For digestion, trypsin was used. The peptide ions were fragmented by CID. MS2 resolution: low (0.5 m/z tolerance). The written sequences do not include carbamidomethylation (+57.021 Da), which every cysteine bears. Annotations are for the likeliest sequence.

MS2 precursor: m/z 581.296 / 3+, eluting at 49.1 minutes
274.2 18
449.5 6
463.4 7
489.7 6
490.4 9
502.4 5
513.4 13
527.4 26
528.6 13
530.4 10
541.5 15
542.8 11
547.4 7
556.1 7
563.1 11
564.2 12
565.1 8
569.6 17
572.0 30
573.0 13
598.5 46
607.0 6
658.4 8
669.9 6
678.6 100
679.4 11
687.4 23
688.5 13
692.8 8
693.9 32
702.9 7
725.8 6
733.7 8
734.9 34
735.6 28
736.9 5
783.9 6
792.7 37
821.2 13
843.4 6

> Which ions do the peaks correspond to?
274.2 = b3, 463.4 = y8(2+), 490.4 = y12(3+), 530.4 = y4, 541.5 = y9(2+), 542.8 = b10(2+), 598.5 = y10(2+), 607.0 = b11(2+), 658.4 = y5, 678.6 = y11(2+), 734.9 = y12(2+), 792.7 = y13(2+), 821.2 = y14(2+)

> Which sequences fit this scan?
TGDLCNRPGIQLNQR
Estimated probability: 0.99

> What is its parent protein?
TNFR-Cys domain-containing protein (A0A8W8JW29), residues 130 to 144; it is shared, with other genes numbering 2.